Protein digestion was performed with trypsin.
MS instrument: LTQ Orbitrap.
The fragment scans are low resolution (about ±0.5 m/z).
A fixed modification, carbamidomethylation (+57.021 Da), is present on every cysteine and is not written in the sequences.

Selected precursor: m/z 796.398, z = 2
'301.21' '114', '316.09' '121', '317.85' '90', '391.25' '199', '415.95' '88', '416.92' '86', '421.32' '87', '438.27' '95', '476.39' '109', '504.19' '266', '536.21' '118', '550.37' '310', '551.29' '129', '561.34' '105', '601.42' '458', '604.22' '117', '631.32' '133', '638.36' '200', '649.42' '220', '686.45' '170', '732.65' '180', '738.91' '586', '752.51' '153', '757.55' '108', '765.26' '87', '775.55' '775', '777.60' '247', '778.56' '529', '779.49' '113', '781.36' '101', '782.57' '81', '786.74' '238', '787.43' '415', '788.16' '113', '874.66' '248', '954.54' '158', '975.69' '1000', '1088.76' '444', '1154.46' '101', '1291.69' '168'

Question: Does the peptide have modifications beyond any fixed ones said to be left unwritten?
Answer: The answer is no.

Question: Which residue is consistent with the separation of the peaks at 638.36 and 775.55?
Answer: gap=137.19; residue=histidine (H); residue mass=137.06

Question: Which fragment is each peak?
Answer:
| m/z | ion |
|---|---|
| 301.21 | y3 |
| 438.27 | y4 |
| 638.36 | y6 |
| 775.55 | y7 |
| 874.66 | y8 |
| 975.69 | y9 |
| 1088.76 | y10 |
| 601.42 | y11++ |
| 738.91 | y13++ |
| 391.25 | b3 |
| 504.19 | b4 |
| 954.54 | b8 |
| 1291.69 | b11 |
| 421.32 | y4-NH3 |
| 757.55 | y7-H2O |
| 476.39 | a4 |
| 787.43 | prec-H2O++ |

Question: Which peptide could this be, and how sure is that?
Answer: DCDIITVHSLHGPK
Certainty: 0.99

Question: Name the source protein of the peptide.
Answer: Prephenate dehydrogenase [NADP(+)] (TYR1, P20049), residues 123 to 136.

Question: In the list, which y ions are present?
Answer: y3, y4, y6, y7, y8, y9, y10, y11 and y13.

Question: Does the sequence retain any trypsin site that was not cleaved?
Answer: None were missed.

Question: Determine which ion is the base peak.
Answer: The identity of the m/z 975.69 peak is y9: the last 9 residues (TVHSLHGPK), charge 1+.